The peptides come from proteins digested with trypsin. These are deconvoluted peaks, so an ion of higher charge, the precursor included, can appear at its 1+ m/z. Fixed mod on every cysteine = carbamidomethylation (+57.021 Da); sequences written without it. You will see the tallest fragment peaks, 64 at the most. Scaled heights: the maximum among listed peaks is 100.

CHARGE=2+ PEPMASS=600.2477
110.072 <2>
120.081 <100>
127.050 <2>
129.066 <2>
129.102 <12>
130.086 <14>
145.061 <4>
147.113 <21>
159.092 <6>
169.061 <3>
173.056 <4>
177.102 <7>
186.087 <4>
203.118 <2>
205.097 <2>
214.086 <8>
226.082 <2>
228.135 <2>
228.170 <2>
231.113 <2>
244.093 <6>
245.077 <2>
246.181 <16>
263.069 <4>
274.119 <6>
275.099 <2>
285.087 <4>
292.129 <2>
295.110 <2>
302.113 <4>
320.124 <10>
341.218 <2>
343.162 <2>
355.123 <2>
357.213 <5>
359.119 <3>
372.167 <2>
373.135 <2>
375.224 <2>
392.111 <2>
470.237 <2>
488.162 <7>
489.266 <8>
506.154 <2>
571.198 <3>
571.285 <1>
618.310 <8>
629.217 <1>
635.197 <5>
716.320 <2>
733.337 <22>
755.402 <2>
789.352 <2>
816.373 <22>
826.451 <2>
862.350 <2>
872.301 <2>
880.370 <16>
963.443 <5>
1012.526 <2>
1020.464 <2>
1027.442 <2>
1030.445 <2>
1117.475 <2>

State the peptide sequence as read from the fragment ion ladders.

Precursor m/z = 600.2477, charge = 2+, neutral mass = 1198.481 Da.

y series read C-terminus first; origin at water plus a proton (19.018):
y1 147.113: +128.095 = K
y2 246.181: +99.068 = V
y3 375.224: +129.043 = E
y4 489.266: +114.042 = N
y5 618.310: +129.044 = E
y6 733.337: +115.027 = D
y7 880.370: +147.033 = M(+15.99)
y8 1027.442: +147.072 = F
Intact peptide (MH+) less the final y ion: 172.05 = a gap, perhaps D + G

b ladder as read from the N-terminus, with a proton (1.007) as the base:
b2 173.056: +172.049 = a gap, perhaps D + G
b3 320.124: +147.068 = F

These singly charged ions give only part of the sequence: (172.049 Da)FM(+15.99)DENEVK.

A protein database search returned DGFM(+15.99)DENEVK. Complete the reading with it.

- DG: calculated 172.048, observed 172.049
Total: 1198.481 Da calculated, 1198.481 Da from the precursor.

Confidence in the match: 99%
Identified fragments:
- 120.081: F immonium
- 129.102: y1-H2O
- 130.086: y1-NH3
- 145.061: a2
- 147.113: y1
- 173.056: b2
- 177.102: int(GF-CO)
- 205.097: int(GF)
- 226.082: int(EN-H2O)
- 228.170: y2-H2O
- 244.093: int(EN)
- 245.077: int(DE)
- 246.181: y2
- 263.069: int(M(+15.99)D)
- 292.129: a3
- 295.110: int(FM(+15.99))
- 302.113: b3-H2O
- 320.124: b3
- 343.162: int(NEV)
- 355.123: int(ENE-H2O)
- 357.213: y3-H2O
- 359.119: int(DEN)
- 373.135: int(ENE)
- 375.224: y3
- 392.111: int(M(+15.99)DE)
- 488.162: int(DENE)
- 489.266: y4
- 506.154: int(M(+15.99)DEN)
- 618.310: y5
- 733.337: y6
- 816.373: y7-CH4SO
- 880.370: y7
- 963.443: y8-CH4SO
- 1020.464: y9-CH4SO
- 1027.442: y8